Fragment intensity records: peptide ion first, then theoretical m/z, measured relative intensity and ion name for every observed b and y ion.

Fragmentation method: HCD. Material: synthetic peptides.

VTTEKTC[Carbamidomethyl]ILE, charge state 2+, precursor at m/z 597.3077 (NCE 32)
148.060 84 y1
201.123 78 b2
261.145 100 y2
410.697 10 b7++
431.214 13 b4
559.309 10 b5
660.356 17 b6
763.402 27 y6
820.387 75 b7
892.444 23 y7
933.471 81 b8
993.492 66 y8
1094.540 18 y9

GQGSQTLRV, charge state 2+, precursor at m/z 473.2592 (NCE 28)
118.086 1 y1
186.087 32 b2
243.109 5 b3
274.187 8 y2
330.141 2 b4
387.271 8 y3
444.749 2 y8++
488.319 19 y4
616.378 15 y5
703.410 15 y6
760.431 100 y7

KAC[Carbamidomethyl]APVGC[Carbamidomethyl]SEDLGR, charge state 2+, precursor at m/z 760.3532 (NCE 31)
200.139 4 b2
345.224 28 y3
360.170 8 b3
431.207 28 b4
545.253 20 y10++
580.772 4 y11++
627.328 8 b6
660.787 4 y12++
676.326 4 y6
836.357 4 y7
893.378 24 y8
992.447 8 y9
1089.499 100 y10
1160.536 24 y11
1175.482 12 b11
1320.567 12 y12
1391.604 16 y13

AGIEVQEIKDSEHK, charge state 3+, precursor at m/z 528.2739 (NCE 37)
129.066 33 b2
147.113 44 y1
242.150 22 b3
284.172 68 y2
371.193 19 b4
372.188 10 y6++
413.214 4 y3
428.730 10 y7++
470.261 9 b5
493.251 4 y8++
500.246 53 y4
557.280 35 y9++
606.815 77 y10++
615.273 76 y5
671.336 100 y11++
727.878 15 y12++
743.368 84 y6
756.389 33 y13++
856.452 73 y7
985.495 84 y8
1113.553 37 y9
1212.622 17 y10
1341.664 3 y11

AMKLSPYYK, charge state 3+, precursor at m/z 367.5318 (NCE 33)
147.113 100 y1
203.085 5 b2
285.650 17 y4++
310.176 77 y2
331.180 11 b3
444.264 12 b4
473.239 32 y3
531.296 17 b5
570.292 41 y4
657.324 20 y5
770.408 21 y6
898.503 6 y7

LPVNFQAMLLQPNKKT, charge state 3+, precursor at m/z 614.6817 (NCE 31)
120.066 12 y1
211.144 23 b2
248.160 10 y2
294.179 15 y5++
310.213 5 b3
358.208 3 y6++
376.255 7 y3
414.751 6 y7++
424.255 5 b4
471.293 4 y8++
490.298 4 y4
536.813 2 y9++
571.324 15 b5
572.331 6 y10++
587.351 100 y5
636.361 5 y11++
699.382 18 b6
709.895 9 y12++
715.410 10 y6
766.916 32 y13++
770.420 33 b7
816.451 20 y14++
828.494 22 y7
861.990 2 b15++
864.977 18 y15++
901.460 38 b8
941.578 12 y8
1014.544 19 b9
1072.618 5 y9
1127.628 3 b10
1143.655 7 y10
1255.687 1 b11
1271.714 1 y11

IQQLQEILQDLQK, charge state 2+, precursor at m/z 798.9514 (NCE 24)
147.113 16 y1
242.150 100 b2
275.171 16 y2
370.208 91 b3
388.255 15 y3
483.293 37 b4
503.282 43 y4
557.809 1 y9++
611.351 20 b5
631.341 49 y5
678.380 39 y11++
740.394 25 b6
742.409 22 y12++
744.425 75 y6
853.478 30 b7
857.509 41 y7
966.562 15 b8
986.552 61 y8
1094.620 10 b9
1114.610 73 y9
1209.647 9 b10
1227.694 54 y10
1322.731 5 b11
1355.753 73 y11
1450.790 4 b12

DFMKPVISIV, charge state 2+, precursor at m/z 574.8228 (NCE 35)
118.086 77 y1
231.170 69 y2
263.103 100 b2
318.202 5 y3
394.143 52 b3
459.741 10 b8++
522.238 18 b4
619.291 8 b5
627.408 6 y6
718.359 69 b6
755.503 10 y7
831.443 53 b7
886.543 8 y8
918.475 91 b8
1031.559 9 b9

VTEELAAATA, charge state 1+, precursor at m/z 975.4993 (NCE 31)
201.123 25 b2
330.166 31 b3
459.209 100 b4
572.293 71 b5
643.330 89 b6
714.367 83 b7
785.404 21 b8

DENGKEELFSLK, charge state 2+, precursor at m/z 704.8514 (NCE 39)
147.113 100 y1
245.077 56 b2
260.197 45 y2
347.229 57 y3
359.120 9 b3
401.664 1 b7++
416.141 14 b4
494.297 36 y4
497.284 6 y8++
525.795 8 y9++
544.236 4 b5
582.817 5 y10++
607.381 18 y5
647.338 4 y11++
673.279 11 b6
736.424 16 y6
802.321 16 b7
865.467 29 y7
915.405 11 b8
993.562 6 y8
1050.583 10 y9
1062.474 2 b9
1164.626 3 y10

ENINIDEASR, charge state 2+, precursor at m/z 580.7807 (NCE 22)
175.119 3 y1
244.093 36 b2
262.151 10 y2
333.188 14 y3
357.177 14 b3
402.696 3 y7++
459.238 12 y8++
462.231 15 y4
471.220 7 b4
516.259 3 y9++
577.258 100 y5
584.304 8 b5
690.342 30 y6
804.385 53 y7
917.469 16 y8

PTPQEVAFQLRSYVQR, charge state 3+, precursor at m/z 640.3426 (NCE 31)
175.119 2 y1
199.108 15 b2
598.830 4 y9++
634.349 12 y10++
683.883 15 y11++
748.404 39 y12++
812.434 22 y13++
860.960 100 y14++
911.484 8 y15++

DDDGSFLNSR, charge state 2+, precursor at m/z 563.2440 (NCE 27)
175.119 5 y1
231.061 64 b2
262.151 19 y2
318.677 2 y5++
346.088 29 b3
362.193 2 y6++
376.194 57 y3
403.110 12 b4
448.217 2 y8++
489.278 76 y4
490.142 13 b5
636.346 100 y5
637.210 5 b6
723.378 44 y6
750.294 3 b7
780.400 73 y7
895.427 61 y8

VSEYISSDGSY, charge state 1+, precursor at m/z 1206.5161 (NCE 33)
182.081 14 y1
187.108 32 b2
269.113 12 y2
316.150 100 b3
326.135 8 y3
441.162 7 y4
479.214 70 b4
528.194 5 y5
592.298 8 b5
615.226 11 y6
679.330 3 b6
728.310 4 y7